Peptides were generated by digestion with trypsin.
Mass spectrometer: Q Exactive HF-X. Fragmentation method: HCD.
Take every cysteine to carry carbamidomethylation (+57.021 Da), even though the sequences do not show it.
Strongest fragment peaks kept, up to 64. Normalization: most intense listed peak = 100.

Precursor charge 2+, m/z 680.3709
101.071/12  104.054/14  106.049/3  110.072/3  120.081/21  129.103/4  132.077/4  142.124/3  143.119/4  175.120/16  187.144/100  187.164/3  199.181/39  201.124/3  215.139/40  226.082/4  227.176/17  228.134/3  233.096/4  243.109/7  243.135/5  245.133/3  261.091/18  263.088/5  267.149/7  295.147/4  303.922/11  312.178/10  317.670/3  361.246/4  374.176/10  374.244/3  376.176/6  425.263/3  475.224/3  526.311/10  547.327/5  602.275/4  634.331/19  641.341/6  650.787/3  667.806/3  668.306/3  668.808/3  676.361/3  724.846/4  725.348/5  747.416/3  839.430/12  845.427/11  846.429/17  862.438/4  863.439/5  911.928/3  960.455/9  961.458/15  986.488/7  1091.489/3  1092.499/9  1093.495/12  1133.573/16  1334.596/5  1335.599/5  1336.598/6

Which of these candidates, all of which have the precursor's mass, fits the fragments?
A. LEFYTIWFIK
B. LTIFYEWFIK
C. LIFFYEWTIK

C. Matched b and y ions stand at 1 for A, 1 for B and 8 for C.

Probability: 0.99
Matched peaks: 120.081 (Imm-F); 129.103 (y1-18); 199.181 (a2); 227.176 (b2); 361.246 (y3); 374.244 (b3); 547.327 (y4); 676.361 (y5); 839.430 (y6); 986.488 (y7); 1133.573 (y8)